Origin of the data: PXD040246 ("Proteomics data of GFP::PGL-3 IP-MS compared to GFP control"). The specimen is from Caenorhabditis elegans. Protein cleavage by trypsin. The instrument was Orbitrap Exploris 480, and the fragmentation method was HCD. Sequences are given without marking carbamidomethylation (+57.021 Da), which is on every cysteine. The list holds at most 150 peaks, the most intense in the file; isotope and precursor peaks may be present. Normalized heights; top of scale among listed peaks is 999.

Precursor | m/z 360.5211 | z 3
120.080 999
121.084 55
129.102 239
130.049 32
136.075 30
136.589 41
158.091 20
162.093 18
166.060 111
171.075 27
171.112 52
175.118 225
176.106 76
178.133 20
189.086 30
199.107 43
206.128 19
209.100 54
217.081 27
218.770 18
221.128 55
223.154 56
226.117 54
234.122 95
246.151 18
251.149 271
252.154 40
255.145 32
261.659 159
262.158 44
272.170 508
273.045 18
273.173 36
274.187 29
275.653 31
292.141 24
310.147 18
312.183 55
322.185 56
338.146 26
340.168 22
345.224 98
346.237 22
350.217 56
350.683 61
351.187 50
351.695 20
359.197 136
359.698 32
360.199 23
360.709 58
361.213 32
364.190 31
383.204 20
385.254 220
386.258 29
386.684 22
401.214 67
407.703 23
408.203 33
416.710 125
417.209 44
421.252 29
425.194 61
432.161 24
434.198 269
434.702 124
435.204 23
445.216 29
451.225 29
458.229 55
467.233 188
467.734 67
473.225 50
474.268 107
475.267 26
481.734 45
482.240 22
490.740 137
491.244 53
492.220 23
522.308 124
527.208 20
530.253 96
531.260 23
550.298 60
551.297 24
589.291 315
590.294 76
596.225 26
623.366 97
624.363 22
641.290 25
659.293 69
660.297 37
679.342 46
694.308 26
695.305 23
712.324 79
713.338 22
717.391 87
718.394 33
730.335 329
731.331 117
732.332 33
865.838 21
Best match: VLHAEEEPR (high, 99%)
Modified residues: none
Molecular formula: C46H74N14O16
Calculated mass: 1078.5407 Da
Bond coverage: 8 of 8
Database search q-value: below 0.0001
Source protein: Protein pid-3 (pid-3, O76616)
Taxon: Caenorhabditis elegans
Observed mass: 1078.541 Da
Peak identities:
| m/z | ion |
|---|---|
| 272.17 | y2 |
| 730.34 | y6 |
| 434.20 | y7²⁺ |
| 175.12 | y1 |
| 490.74 | y8²⁺ |
| 434.70 | y7²⁺+i |
| 530.25 | y4 |
| 712.32 | y6-H2O |
| 659.29 | y5 |
| 401.21 | y3 |
| 425.19 | y7-H2O²⁺ |
| 550.30 | b5 |
| 322.19 | int(LHA) |
| 350.22 | b3 |
| 491.24 | y8²⁺+i |
| 679.34 | b6 |
| 481.73 | y8-H2O²⁺ |
| 136.59 | y2²⁺ |
| 660.30 | y5+i |
| 273.17 | y2+i |
| 255.15 | y2-NH3 |
| 275.65 | b5²⁺ |
| 421.25 | b4 |
| 451.23 | int(LHAE) |
| 338.15 | int(HAE) |
| 641.29 | y5-H2O |
| 551.30 | b5+i |
| 531.26 | y4+i |
| 435.20 | y7²⁺+2i |
| 482.24 | y8-H2O²⁺+i |
| 340.17 | b6²⁺ |
| 158.09 | y1-NH3 |
| 383.20 | y3-H2O |